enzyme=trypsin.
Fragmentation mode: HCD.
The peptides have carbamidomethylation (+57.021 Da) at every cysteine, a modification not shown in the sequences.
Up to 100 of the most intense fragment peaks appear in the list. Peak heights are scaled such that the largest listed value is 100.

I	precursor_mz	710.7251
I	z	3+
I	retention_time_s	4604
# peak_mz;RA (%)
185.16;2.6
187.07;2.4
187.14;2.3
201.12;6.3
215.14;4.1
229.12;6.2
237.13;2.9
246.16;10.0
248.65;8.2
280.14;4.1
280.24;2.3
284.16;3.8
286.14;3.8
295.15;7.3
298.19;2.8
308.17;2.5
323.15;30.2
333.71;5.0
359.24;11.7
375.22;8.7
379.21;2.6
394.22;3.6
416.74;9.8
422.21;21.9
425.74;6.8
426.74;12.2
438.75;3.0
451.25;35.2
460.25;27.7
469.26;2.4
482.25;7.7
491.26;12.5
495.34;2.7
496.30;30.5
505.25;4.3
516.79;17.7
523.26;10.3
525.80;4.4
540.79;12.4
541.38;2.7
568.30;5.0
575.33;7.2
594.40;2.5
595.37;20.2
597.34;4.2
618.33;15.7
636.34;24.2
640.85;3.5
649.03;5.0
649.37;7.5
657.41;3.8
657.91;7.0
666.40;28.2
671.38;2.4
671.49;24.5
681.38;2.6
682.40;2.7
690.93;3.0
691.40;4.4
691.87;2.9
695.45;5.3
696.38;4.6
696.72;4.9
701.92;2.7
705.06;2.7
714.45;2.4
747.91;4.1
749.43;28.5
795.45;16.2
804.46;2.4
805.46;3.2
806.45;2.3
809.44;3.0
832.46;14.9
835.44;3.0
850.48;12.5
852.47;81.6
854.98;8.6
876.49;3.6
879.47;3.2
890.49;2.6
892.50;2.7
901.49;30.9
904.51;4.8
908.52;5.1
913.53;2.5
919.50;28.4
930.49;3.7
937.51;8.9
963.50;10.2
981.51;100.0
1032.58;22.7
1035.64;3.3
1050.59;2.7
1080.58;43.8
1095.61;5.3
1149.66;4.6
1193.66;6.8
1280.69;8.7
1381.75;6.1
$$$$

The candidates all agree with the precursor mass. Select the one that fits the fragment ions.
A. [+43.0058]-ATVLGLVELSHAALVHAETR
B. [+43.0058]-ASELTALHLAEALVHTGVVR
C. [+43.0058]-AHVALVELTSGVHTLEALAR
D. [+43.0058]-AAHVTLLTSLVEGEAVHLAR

The answer is D. Per candidate, the matched b and y ions number 1 for A, 1 for B, 7 for C and 38 for D.

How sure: very strong
Matched peaks:
m/z 187.07: internal EG
m/z 187.14: internal TL-CO
m/z 201.12: internal VT
m/z 215.14: internal TL
m/z 229.12: internal VE
m/z 237.13: internal HV
m/z 246.16: y2
m/z 248.65: y4^2
m/z 286.14: internal VEG
m/z 295.15: a3
m/z 298.19: y5^2
m/z 308.17: internal AHV
m/z 323.15: b3
m/z 333.71: y6^2
m/z 359.24: y3
m/z 375.22: b7^2
m/z 394.22: a4
m/z 416.74: b8-H2O^2
m/z 422.21: b4
m/z 425.74: b8^2
m/z 426.74: y8^2
m/z 460.25: b9-H2O^2
m/z 469.26: b9^2
m/z 482.25: y9-H2O^2
m/z 491.26: y9^2
m/z 496.30: y4
m/z 505.25: b5-H2O
m/z 516.79: b10-H2O^2
m/z 523.26: b5
m/z 525.80: b10^2
m/z 540.79: y10^2
m/z 575.33: b11^2
m/z 595.37: y5
m/z 597.34: y11^2
m/z 618.33: b6-H2O
m/z 636.34: b6
m/z 640.85: y12^2
m/z 649.03: y18^3
m/z 649.37: y18^3 M+1
m/z 666.40: y6
m/z 705.06: precursor-NH3^3
m/z 747.91: y14^2
m/z 749.43: b7
m/z 795.45: y7
m/z 804.46: y15^2
m/z 832.46: b8-H2O
m/z 835.44: y8-NH3
m/z 850.48: b8
m/z 852.47: y8
m/z 854.98: y16^2
m/z 904.51: y17^2
m/z 919.50: b9-H2O
m/z 937.51: b9
m/z 963.50: y9-H2O
m/z 981.51: y9
m/z 1032.58: b10-H2O
m/z 1050.59: b10
m/z 1080.58: y10
m/z 1149.66: b11
m/z 1193.66: y11
m/z 1280.69: y12
m/z 1381.75: y13